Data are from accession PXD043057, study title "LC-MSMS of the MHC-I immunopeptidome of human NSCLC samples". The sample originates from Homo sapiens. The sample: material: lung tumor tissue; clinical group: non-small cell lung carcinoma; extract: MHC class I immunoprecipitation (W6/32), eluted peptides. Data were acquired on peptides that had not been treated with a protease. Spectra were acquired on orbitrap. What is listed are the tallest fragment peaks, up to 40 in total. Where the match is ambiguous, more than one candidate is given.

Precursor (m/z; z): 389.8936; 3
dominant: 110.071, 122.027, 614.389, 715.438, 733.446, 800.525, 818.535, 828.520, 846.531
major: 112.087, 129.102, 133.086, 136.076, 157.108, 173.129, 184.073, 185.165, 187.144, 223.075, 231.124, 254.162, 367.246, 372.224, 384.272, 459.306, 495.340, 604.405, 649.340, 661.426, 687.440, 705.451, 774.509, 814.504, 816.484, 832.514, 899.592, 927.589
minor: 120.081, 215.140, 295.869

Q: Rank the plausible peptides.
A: RPLKHTLVTC
Reliability: 99%

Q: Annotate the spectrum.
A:
818.535 a7
828.520 b7-H2O
846.531 b7
122.027 y1
110.071 immonium H
733.446 b6
715.438 b6-H2O
614.389 b5-H2O
705.451 a6
223.075 y2
367.246 b3
927.589 b8-H2O
187.144 int. TL-CO
495.340 b4
254.162 b2
112.087 immonium R-NH3
215.140 int. TL